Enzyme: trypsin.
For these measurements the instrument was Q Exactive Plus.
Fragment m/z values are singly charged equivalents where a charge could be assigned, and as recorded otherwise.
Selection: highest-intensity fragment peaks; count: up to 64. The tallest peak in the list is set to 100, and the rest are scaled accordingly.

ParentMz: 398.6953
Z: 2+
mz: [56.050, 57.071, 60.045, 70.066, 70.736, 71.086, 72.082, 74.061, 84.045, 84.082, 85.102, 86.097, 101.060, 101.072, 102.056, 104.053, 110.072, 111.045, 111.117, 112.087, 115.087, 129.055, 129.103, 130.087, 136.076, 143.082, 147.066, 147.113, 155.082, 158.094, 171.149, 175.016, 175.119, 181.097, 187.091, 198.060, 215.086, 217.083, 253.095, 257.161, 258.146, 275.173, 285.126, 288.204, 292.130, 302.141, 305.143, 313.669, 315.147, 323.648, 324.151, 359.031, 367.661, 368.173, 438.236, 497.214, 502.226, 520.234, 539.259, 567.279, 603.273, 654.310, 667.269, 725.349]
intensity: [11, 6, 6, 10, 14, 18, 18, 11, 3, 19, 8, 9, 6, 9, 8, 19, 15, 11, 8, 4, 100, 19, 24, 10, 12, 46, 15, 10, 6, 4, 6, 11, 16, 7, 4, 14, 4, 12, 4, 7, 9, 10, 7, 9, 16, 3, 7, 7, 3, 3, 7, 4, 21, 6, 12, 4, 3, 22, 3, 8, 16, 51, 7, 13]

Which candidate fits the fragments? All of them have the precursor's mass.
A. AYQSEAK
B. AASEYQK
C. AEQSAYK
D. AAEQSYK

Choice B (AASEYQK).

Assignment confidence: near certain
Ion assignments:
115.087  a2
654.310  y5
143.082  b2
129.103  y1-H2O
84.082  immonium K-NH3
725.349  y6
438.236  y3
136.076  immonium Y
130.087  y1-NH3
147.113  y1
275.173  y2
258.146  y2-NH3
101.072  immonium Q
567.279  y4
102.056  immonium E
257.161  y2-H2O
60.045  immonium S
84.045  immonium E-H2O